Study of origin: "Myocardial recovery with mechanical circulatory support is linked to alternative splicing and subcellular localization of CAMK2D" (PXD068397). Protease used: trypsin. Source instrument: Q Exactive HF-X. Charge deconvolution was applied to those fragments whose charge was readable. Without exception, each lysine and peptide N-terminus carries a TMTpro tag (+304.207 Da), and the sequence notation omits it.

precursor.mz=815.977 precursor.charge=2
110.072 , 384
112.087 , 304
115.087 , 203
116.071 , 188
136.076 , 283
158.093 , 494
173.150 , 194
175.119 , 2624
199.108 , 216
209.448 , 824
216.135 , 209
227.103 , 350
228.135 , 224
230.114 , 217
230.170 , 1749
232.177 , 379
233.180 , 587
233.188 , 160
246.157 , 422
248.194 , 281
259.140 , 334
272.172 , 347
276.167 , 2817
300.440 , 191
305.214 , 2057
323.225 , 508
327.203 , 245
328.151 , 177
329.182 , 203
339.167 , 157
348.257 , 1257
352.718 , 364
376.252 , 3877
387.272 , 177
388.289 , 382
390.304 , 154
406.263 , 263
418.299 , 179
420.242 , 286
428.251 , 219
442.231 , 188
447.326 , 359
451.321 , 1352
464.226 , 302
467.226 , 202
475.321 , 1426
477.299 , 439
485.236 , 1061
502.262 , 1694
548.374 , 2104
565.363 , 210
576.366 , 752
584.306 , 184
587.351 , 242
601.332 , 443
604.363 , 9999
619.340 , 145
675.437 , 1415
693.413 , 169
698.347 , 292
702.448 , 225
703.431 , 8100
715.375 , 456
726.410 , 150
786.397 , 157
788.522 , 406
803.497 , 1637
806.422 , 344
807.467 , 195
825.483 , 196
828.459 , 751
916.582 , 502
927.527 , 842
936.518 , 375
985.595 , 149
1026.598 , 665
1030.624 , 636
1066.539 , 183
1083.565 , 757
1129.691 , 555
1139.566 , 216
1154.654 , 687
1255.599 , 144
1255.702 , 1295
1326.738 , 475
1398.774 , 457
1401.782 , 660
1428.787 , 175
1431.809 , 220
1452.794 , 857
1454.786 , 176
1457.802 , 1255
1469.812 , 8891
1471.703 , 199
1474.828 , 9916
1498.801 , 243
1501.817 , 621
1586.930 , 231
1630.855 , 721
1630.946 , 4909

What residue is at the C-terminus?
Arginine, written R.

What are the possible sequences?
ATQVVLNVPETR (secure, 99%)

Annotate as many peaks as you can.
y1+: 175.119
y2+: 276.167
y4+: 502.262
y5+: 601.332
y6+: 715.375
y7+: 828.459
y8+: 927.527
y9+: 1026.598
y10+: 1154.654
y11+: 1255.702
b1+: 376.252
b2+: 477.299
b5+: 803.497
b6+: 916.582
b7+: 1030.624
b8+: 1129.691
y1-NH3+: 158.093
y2-NH3+: 259.140
y4-NH3+: 485.236
y5-NH3+: 584.306
y6-NH3+: 698.347
b3-H2O+: 587.351
a1+: 348.257
precursor-NH3++: 807.467
precursor+: 1630.946
internal QVV: 327.203
internal PET: 328.151
internal TQV: 329.182
internal TQVV: 428.251
R-NH3 immonium: 112.087
intact tag: 305.214

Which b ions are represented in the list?
b1, b2, b5, b6, b7 and b8.

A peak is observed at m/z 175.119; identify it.
What appears at m/z 175.119 is y1+, namely the last residue (R), charge 1+.